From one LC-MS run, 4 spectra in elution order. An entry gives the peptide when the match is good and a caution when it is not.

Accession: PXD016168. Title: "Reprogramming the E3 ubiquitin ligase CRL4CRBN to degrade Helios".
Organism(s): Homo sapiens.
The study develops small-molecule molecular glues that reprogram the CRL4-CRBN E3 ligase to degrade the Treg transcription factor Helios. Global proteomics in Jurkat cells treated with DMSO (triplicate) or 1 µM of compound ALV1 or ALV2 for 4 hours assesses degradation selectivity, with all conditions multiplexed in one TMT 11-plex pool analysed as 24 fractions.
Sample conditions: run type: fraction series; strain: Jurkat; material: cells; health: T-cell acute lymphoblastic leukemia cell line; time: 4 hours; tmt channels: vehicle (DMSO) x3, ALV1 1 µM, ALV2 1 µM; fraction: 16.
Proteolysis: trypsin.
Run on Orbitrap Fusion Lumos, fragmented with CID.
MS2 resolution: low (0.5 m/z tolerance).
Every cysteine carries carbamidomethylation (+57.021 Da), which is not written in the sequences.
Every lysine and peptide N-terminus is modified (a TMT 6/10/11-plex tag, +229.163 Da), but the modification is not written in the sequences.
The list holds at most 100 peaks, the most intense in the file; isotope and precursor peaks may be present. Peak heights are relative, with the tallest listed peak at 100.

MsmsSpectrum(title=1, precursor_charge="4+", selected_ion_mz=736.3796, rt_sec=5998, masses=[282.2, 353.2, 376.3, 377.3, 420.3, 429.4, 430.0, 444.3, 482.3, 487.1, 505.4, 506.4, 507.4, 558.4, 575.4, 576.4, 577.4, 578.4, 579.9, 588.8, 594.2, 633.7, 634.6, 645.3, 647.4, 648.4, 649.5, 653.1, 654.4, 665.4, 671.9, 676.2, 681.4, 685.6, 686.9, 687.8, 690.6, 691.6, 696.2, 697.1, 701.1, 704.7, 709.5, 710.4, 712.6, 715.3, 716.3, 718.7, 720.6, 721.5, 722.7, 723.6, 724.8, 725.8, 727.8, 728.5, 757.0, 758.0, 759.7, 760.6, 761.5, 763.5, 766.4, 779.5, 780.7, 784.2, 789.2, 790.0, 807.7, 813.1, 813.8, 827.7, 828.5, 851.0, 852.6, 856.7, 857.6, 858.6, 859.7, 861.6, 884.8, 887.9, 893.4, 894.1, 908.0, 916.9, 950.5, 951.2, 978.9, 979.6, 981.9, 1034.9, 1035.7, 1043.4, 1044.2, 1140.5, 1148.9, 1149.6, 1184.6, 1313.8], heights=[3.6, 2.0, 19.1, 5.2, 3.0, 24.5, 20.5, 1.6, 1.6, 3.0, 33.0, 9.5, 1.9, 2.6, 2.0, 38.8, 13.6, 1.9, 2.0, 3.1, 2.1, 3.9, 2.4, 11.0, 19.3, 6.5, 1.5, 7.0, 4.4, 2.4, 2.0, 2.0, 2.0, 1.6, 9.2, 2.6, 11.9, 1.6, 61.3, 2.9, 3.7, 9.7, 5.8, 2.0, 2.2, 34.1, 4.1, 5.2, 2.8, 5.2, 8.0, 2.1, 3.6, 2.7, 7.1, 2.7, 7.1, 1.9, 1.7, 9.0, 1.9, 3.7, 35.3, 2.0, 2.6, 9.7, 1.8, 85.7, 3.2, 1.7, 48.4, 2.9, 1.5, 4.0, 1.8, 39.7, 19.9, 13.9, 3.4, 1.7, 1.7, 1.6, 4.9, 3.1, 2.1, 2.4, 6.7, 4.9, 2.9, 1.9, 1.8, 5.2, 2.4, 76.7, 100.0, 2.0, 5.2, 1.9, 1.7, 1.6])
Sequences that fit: unidentified

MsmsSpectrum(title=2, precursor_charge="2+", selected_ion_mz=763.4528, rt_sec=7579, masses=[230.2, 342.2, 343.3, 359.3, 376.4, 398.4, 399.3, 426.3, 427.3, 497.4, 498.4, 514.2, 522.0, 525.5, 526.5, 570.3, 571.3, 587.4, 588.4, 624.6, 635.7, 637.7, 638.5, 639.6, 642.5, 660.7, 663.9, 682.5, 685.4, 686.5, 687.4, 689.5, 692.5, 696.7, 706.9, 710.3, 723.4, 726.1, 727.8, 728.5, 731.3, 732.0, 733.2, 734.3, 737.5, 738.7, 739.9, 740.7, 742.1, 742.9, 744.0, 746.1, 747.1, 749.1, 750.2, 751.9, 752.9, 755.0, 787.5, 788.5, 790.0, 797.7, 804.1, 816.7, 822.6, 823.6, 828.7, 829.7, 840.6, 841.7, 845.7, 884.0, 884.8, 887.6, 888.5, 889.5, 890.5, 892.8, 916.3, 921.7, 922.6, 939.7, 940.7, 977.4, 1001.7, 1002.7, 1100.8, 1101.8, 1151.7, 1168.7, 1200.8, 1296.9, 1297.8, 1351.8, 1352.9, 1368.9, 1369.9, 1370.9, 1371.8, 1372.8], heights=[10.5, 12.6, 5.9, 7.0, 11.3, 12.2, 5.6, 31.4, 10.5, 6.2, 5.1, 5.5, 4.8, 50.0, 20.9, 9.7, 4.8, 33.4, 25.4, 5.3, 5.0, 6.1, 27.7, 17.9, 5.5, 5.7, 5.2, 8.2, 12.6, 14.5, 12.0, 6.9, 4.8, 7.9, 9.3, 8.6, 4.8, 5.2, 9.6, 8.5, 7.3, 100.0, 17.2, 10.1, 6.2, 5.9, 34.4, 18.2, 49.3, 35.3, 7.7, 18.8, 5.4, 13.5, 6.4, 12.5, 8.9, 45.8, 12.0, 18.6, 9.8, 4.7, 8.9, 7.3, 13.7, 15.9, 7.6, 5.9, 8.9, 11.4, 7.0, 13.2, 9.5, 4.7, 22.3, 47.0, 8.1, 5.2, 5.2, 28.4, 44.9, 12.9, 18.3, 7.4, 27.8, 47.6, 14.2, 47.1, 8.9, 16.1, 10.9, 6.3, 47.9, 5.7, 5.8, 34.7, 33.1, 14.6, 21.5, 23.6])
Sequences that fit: unassigned

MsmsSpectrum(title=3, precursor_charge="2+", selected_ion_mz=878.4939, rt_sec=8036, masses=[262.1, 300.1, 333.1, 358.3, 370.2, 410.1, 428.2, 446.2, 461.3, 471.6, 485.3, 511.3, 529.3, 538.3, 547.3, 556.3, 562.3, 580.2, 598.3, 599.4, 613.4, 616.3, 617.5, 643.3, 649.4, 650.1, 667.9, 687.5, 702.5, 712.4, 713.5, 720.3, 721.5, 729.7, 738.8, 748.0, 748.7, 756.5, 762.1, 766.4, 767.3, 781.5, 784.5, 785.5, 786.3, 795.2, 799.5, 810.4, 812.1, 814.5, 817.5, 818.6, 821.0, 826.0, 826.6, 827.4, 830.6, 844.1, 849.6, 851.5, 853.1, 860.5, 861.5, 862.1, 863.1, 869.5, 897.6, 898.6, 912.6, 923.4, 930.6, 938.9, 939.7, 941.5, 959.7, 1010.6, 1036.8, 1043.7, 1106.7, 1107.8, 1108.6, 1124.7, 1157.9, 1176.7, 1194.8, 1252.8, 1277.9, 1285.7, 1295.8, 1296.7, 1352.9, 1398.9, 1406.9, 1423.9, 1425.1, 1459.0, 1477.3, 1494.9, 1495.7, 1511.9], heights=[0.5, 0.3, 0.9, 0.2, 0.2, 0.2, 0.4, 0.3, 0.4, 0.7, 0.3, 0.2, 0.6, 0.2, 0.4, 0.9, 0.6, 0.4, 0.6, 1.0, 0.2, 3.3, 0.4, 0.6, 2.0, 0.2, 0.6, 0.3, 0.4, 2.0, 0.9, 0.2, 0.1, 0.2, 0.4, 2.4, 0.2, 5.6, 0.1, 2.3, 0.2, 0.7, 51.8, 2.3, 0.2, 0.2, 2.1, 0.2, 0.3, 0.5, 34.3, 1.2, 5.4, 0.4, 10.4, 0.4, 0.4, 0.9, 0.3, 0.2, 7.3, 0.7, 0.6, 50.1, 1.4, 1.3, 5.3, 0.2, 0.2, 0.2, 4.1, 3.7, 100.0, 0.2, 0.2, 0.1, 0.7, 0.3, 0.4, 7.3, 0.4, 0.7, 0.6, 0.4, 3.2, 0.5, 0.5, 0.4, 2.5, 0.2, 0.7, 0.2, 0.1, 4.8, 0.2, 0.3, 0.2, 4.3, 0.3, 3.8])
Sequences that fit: not identified

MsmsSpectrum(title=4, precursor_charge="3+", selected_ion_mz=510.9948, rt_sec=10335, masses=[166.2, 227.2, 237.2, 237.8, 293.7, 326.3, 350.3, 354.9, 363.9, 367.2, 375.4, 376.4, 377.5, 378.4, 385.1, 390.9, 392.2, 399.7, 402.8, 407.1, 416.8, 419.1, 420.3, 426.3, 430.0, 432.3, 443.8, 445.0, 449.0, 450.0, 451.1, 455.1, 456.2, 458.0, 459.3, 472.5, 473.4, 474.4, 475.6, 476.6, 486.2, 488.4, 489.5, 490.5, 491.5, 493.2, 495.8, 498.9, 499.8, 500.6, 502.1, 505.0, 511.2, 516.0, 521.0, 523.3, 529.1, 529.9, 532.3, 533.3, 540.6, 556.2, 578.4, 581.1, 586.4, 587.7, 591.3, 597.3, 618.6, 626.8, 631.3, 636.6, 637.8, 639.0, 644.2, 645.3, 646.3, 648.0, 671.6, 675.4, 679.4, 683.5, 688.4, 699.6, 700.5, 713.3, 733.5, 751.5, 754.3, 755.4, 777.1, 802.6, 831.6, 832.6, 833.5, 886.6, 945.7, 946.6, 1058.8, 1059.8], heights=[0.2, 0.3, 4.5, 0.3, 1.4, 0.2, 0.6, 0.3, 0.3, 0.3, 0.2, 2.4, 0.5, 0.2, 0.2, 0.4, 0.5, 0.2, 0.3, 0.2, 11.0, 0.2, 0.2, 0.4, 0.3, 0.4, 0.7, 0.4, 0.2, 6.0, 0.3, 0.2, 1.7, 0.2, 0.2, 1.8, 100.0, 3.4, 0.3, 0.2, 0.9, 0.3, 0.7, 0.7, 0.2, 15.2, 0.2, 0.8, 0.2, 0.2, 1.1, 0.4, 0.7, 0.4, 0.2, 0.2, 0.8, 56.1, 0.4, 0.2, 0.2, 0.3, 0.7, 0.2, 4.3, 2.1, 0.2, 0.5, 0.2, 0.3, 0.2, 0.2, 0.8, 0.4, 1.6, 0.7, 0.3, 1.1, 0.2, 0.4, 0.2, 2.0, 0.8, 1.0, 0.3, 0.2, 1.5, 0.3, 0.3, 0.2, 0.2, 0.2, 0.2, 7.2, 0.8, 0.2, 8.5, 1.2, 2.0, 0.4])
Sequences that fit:
- TTIGMVLLPK (0.90)
Formula: C65[13C]8H129N13[15N]2O17S
Cleavages seen: 4 of 9
Matched peaks: 376.4 (y_1) | 473.4 (y_2) | 237.2 (y_2²⁺) | 586.4 (y_3) | 832.6 (b_6) | 416.8 (b_6²⁺) | 945.7 (b_7) | 1058.8 (b_8) | 529.9 (b_8²⁺) | 377.5 (y_1 13C) | 474.4 (y_2 13C) | 833.5 (b_6 13C) | 946.6 (b_7 13C) | 1059.8 (b_8 13C)